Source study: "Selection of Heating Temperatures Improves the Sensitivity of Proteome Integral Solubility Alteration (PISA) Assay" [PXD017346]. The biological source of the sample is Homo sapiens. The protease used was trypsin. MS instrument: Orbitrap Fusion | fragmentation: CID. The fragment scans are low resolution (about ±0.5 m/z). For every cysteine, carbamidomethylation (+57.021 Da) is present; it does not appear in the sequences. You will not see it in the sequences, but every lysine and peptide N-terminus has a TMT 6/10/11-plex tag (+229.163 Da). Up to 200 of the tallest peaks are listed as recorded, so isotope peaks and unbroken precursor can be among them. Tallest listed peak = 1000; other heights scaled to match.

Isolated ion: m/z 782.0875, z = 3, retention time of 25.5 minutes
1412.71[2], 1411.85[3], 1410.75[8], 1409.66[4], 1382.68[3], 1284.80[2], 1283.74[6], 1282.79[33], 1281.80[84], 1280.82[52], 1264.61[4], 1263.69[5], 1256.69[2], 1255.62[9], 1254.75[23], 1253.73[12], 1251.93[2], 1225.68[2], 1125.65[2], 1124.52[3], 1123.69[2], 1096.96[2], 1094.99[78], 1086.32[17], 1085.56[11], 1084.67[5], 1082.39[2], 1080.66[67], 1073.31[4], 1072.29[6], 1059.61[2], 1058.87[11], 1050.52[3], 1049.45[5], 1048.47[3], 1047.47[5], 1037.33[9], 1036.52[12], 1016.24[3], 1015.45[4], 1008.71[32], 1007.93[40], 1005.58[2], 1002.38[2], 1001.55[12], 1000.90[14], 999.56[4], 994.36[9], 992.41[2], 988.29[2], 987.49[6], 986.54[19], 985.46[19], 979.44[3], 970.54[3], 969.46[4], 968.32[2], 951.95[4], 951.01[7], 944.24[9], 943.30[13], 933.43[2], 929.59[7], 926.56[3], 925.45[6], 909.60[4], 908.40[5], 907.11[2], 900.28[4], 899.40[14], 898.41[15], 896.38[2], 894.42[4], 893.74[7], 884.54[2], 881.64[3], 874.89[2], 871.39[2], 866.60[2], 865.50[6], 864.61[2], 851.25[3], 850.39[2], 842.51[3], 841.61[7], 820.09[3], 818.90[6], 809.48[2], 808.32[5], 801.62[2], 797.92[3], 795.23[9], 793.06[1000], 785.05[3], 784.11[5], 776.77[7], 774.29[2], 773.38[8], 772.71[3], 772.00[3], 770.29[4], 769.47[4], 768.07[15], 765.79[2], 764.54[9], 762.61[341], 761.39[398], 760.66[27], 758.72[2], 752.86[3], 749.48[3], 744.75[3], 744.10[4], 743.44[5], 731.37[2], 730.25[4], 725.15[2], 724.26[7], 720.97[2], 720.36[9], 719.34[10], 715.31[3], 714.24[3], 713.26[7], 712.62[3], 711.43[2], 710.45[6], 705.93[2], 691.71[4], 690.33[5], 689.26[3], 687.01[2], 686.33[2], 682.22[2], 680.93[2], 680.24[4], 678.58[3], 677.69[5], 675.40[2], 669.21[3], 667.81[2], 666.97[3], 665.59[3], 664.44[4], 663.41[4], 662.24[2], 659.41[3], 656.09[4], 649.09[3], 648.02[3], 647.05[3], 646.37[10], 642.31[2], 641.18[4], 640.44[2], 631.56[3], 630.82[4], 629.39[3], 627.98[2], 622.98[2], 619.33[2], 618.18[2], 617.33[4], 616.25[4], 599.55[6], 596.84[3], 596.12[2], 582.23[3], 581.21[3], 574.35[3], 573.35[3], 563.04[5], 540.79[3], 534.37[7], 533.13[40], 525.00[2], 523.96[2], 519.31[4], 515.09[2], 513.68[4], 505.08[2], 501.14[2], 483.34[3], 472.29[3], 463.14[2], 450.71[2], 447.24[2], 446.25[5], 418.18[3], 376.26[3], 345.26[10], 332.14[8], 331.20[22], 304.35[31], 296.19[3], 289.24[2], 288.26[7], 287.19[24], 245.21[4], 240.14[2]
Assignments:
m/z 331.20: y3
m/z 1280.82: y13
m/z 761.39: b5
m/z 1007.93: b17²⁺
Best candidate: DTSLDFRPVVSPANGVEGVR
Estimated probability: 99%
Other possibilities: none close
Chemical formula: C99[13C]4H167N28[15N]O33; Intensity explained: 16%; Bond coverage: 3 of 19; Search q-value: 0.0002